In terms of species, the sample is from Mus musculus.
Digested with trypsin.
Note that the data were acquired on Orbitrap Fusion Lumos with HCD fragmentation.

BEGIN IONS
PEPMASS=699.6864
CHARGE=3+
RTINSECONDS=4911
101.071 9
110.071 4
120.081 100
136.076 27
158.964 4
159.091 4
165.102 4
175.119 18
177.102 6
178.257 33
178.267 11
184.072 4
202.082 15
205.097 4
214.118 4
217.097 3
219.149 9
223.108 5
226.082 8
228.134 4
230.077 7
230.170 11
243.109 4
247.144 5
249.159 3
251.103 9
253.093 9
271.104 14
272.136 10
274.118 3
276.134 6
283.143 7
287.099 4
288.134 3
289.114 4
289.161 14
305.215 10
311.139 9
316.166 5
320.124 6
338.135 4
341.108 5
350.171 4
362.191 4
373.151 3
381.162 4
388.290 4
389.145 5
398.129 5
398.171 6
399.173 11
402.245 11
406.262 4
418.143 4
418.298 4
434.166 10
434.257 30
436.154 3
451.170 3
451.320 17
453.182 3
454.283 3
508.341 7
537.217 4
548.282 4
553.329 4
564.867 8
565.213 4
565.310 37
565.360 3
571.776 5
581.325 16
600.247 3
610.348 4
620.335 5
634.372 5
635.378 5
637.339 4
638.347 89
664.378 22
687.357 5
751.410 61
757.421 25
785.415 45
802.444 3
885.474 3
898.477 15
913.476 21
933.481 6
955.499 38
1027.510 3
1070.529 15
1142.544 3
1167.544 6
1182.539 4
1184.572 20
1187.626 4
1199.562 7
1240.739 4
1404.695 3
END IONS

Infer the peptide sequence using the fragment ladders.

The 3+ precursor ion, m/z 699.6864, has neutral mass 2096.037 Da.

y ions read from the C-terminal end; the starting point is water plus a proton (19.018):
y1 175.119: +156.101 = R
y2 289.161: +114.042 = N
y3 402.245: +113.084 = L/I
y4 565.310: +163.065 = Y
y5 664.378: +99.068 = V
y6 751.410: +87.032 = S
y7 898.477: +147.067 = F
y8 955.499: +57.022 = G
y9 1070.529: +115.030 = a mass that would fit D
y10 1184.572: +114.043 = N
The gap from the last y ion to the whole peptide (MH+) is 912.47, which corresponds to a stretch of undetermined residues

b series, reading in from the N-terminus, initial value a proton (1.007):
b1 434.257: +433.250 = E with the terminal +304.21
b2 581.325: +147.068 = F
b3 638.347: +57.022 = G
b4 785.415: +147.068 = F
b5 913.476: +128.061 = Q
b6 1027.510: +114.034 = N
b7 1142.544: +115.034 = a mass that would fit D
b8 1199.562: +57.018 = G

These steps get as far as [TMTpro]-EFGFQN(115.034 Da)GFSVYLNR, leaving the gaps open. Read L as L or I.

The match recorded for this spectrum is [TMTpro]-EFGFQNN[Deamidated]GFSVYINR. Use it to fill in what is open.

N[Deamidated] accounts for the 115.034 gap (calc. 115.027).
The peptide's calculated mass is 2096.029 Da.

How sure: almost certain, 99%
Peak assignments: 120.081 immonium F; 638.347 b3; 751.410 y6; 785.415 b4; 955.499 y8; 565.310 y4; 434.257 b1; 136.076 immonium Y; 757.421 a4; 664.378 y5; 913.476 b5; 1184.572 y10; 175.119 y1; 581.325 b2; 202.082 internal NN[Deamidated]-CO; 1070.529 y9; 898.477 y7; 289.161 y2; 402.245 y3; 305.215 intact tag; 434.166 internal NN[Deamidated]GF; 272.136 y2-NH3; 101.071 immonium Q; 1199.562 b8; 230.077 internal NN[Deamidated]; 1167.544 y10-NH3; 320.124 internal N[Deamidated]GF; 177.102 internal FG-CO; 276.134 internal FQ; 620.335 b3-H2O; 406.262 a1; 350.171 internal SVY; 228.134 internal IN; 610.348 a3; 243.109 internal QN; 1182.539 b8-NH3; 548.282 y4-NH3; 553.329 a2; 205.097 internal FG; 287.099 internal NN[Deamidated]G; 1142.544 b7; 1027.510 b6; 885.474 a5